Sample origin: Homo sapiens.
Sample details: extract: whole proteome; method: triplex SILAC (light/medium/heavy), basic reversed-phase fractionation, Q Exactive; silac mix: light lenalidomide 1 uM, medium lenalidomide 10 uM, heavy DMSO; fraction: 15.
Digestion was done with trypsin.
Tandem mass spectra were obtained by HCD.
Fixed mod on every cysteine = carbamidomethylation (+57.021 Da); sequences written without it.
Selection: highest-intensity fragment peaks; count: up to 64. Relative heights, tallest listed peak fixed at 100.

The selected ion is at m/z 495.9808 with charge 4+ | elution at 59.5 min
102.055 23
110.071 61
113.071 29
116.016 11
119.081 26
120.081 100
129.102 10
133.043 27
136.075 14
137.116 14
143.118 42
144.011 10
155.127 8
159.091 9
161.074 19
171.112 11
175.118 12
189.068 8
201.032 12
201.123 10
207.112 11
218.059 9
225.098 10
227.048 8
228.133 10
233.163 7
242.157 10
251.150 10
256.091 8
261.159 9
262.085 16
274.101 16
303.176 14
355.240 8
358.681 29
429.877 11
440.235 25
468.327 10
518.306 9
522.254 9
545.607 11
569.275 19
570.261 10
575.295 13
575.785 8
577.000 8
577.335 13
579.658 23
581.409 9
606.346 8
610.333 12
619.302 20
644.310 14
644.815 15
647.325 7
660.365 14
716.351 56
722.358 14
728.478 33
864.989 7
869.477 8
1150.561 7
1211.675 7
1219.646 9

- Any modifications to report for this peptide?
  No modifications to list.

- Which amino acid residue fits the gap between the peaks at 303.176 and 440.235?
  Between the peaks lies a gap of 137.059, matching histidine (H), for which the residue mass is 137.059.

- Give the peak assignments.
  y1+: 175.118
y2+: 303.176
y3+: 440.235
y4+: 569.275
y5+: 716.351
y5++: 358.681
y9+: 1150.561
y9++: 575.785
y10++: 644.310
y10+++: 429.877
y13+++: 545.607
b2+: 218.059
a1+: 133.043
int(GES-H2O): 256.091
int(GES): 274.101
imm E: 102.055
imm H: 110.071
imm F: 120.081
y10++ 13C: 644.815

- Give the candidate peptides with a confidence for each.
  CGESFIHSSFLFEHQR
Certainty: very strong
Competing matches: n/a

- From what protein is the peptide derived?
  Paternally-expressed gene 3 protein (PEG3, Q9GZU2), residues 1168 to 1183.

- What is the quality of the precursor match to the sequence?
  -0.4 ppm, based on a calculated m/z of 495.9810.